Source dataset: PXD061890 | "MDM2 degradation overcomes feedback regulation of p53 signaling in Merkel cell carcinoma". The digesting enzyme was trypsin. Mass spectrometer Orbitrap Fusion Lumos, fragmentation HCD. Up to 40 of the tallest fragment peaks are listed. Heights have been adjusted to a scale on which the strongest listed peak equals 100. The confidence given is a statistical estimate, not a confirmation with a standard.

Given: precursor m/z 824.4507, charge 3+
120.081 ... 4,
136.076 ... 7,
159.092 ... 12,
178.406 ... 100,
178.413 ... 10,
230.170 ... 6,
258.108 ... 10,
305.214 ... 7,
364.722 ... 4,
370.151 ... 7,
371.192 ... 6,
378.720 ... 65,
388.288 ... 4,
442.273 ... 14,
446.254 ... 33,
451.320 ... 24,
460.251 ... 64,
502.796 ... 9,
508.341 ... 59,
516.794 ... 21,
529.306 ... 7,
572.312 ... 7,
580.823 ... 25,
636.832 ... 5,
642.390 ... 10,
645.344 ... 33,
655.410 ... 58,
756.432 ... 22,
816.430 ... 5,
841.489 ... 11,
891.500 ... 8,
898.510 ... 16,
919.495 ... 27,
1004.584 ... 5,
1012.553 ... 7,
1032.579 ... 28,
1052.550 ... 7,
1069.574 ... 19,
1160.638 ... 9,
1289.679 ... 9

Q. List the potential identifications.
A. [+304.2071]-HSLNYIQEIGNGWFGK[+304.2071]
Confidence: 99%

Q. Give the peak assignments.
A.
- y1, 451.320
- y2, 508.341
- y3, 655.410
- y4, 841.489
- y5, 898.510
- y6, 1012.553
- y7, 1069.574
- b1, 442.273
- b2, 529.306
- b3, 642.390
- b4, 756.432
- b4 2+, 378.720
- b5, 919.495
- b5 2+, 460.251
- b6, 1032.579
- b6 2+, 516.794
- b7, 1160.638
- b7 2+, 580.823
- b8, 1289.679
- b8 2+, 645.344
- y7-NH3, 1052.550
- b7-NH3 2+, 572.312
- b8-NH3 2+, 636.832
- a5, 891.500
- a6, 1004.584
- int. QE, 258.108
- int. IQE, 371.192
- immonium F, 120.081
- immonium Y, 136.076
- immonium W, 159.092
- cleaved tag, 305.214

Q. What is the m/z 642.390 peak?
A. mz=642.390; ion=b3; description=the first 3 residues (HSL), charge 1+

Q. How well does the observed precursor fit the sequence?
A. Expected m/z 824.4491; deviation +2.0 ppm.

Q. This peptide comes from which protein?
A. Serine/threonine-protein kinase LMTK2 (LMTK2, Q8IWU2), residues 135 to 150.

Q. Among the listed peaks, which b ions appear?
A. b1, b2, b3, b4, b5, b6, b7 and b8.